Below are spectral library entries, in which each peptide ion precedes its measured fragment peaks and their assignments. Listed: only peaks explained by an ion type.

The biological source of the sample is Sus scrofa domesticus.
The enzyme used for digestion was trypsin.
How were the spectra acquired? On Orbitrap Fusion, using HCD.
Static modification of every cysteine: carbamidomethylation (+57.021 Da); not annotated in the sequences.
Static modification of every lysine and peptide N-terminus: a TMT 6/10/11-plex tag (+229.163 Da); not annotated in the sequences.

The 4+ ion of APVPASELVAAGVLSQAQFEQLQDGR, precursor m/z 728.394
102.05 11 immonium E
120.08 25 immonium F
175.12 12 y1
216.10 14 int. SQ
230.17 26 whole tag
232.14 34 y2
238.12 20 y4(2+)
299.17 12 int. VAAG
301.21 12 b1
347.17 14 y3
385.17 12 int. PASE
475.22 17 y4
497.33 100 b3
588.31 23 y5
665.42 28 b5
716.37 20 y6
734.44 23 b6-18
752.45 13 b6
845.41 26 y7
881.49 82 b7
992.48 34 y8
994.58 24 b8
1120.54 14 y9
1191.57 18 y10
Confidence: 99%